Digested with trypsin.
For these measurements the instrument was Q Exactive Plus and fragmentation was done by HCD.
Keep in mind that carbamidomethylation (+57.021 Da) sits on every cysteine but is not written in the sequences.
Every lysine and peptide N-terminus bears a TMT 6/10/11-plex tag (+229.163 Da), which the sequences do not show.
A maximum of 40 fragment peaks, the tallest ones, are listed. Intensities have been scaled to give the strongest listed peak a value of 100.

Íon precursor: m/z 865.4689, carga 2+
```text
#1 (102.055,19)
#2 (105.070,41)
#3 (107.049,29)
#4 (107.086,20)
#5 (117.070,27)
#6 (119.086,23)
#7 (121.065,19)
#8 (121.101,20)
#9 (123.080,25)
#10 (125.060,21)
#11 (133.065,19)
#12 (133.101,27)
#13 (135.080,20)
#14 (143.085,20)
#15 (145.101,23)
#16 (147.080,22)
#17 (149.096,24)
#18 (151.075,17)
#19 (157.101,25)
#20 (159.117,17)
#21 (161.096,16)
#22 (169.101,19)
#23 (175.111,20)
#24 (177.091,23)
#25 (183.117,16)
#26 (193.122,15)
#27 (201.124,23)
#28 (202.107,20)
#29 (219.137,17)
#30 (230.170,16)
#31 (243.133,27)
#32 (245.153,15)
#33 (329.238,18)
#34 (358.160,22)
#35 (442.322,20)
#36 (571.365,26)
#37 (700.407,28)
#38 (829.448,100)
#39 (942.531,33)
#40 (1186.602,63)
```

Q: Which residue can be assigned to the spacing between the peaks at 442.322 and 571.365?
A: A gap of 129.043 fits glutamate (E), residue mass 129.043.

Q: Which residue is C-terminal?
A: L/I = leucine or isoleucine.

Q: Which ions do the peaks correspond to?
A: 329.238 = b1 +V, 442.322 = b2 +L, 571.365 = b3 +E, 700.407 = b4 +E, 829.448 = b5 +E, 942.531 = b6 +L, 1186.602 = b8 +ED, 358.160 = internal-LED, 102.055 = immonium E, 230.170 = tag ion

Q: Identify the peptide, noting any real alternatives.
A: VLEEELEDLELGL 99%

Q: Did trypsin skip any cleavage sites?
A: No missed cleavages.

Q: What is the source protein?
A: Partner of Y14 and mago (Pym1, Q8CHP5), residues 191 to 203.